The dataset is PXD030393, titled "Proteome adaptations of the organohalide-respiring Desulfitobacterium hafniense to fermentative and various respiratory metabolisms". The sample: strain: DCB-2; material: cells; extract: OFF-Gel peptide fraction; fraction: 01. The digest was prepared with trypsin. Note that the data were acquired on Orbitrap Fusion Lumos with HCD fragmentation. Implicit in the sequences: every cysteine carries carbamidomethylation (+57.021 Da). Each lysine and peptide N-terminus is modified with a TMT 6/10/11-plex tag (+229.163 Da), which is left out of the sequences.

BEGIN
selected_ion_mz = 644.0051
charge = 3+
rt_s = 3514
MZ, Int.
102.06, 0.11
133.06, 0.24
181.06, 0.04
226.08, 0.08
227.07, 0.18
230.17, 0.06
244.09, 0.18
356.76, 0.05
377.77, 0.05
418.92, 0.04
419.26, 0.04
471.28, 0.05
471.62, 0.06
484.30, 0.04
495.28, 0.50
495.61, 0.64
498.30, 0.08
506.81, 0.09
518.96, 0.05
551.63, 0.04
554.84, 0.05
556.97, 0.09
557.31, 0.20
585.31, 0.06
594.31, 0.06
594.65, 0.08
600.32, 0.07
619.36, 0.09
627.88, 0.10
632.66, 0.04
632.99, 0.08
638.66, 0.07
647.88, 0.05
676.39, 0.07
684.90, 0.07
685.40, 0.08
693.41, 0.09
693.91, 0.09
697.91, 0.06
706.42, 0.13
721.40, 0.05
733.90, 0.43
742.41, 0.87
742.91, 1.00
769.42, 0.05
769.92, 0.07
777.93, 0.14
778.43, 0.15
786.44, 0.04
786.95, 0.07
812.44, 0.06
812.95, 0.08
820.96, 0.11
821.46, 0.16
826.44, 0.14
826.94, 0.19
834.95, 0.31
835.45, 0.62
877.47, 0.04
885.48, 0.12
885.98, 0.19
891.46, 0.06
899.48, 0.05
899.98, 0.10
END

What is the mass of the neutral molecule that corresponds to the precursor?
Applying (m/z − 1.00728) × 3 yields 1928.993 Da.

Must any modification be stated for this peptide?
No modification to report.

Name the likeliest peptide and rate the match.
IVRREELEGGDANEN (firm)

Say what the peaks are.
mz,ion
742.91,b11^2+ isotope
742.41,b11^2+
835.45,b13^2+ isotope
733.90,b11-NH3^2+
834.95,b13^2+
133.06,y1
826.94,b13-NH3^2+ isotope
244.09,y2-H2O
778.43,b12^2+ isotope
826.44,b13-NH3^2+
777.93,b12^2+
102.06,imm. E
627.88,b8^2+
506.81,b6^2+
619.36,b8-NH3^2+
498.30,b6-NH3^2+
685.40,b10^2+ isotope
676.39,b10-NH3^2+
684.90,b10^2+
769.92,b12-NH3^2+ isotope
230.17,tag ion
647.88,b9-NH3^2+
769.42,b12-NH3^2+
377.77,b4^2+
554.84,b7-NH3^2+
899.48,b14^2+